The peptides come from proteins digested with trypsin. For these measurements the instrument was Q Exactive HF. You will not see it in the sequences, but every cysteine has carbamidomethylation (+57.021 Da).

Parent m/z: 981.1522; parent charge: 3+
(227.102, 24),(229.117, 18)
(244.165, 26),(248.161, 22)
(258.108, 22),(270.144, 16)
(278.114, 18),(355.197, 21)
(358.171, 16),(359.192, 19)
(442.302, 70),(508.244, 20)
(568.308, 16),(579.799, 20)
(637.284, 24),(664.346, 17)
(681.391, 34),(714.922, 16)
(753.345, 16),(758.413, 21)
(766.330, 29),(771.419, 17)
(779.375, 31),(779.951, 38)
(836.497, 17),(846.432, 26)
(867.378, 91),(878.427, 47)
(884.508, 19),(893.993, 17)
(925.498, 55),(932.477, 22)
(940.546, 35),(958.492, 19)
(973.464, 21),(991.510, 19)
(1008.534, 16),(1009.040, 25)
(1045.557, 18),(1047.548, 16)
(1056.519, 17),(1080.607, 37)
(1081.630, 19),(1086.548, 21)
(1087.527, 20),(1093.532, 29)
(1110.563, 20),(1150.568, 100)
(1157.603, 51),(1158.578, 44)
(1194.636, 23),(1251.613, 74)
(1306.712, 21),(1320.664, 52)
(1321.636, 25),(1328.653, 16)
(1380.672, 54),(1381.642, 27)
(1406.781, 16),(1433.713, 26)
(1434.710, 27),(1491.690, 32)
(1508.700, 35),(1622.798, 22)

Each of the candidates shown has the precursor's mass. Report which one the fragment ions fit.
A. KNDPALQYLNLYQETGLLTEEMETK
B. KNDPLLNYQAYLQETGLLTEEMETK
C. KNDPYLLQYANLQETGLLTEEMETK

Candidate B: KNDPLLNYQAYLQETGLLTEEMETK. Count the b and y ions that match: 12 for A, 17 for B and 12 for C.

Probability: 99%
Assigned peaks: 248.161 y2 | 258.108 internal QE | 278.114 internal NY | 358.171 b3 | 359.192 y3-H2O | 508.244 y4 | 568.308 b5 | 637.284 y5 | 681.391 b6 | 766.330 y6 | 867.378 y7 | 958.492 b8 | 1086.548 b9 | 1093.532 y9 | 1150.568 y10 | 1157.603 b10 | 1251.613 y11 | 1320.664 b11 | 1380.672 y12 | 1491.690 y13-NH3 | 1508.700 y13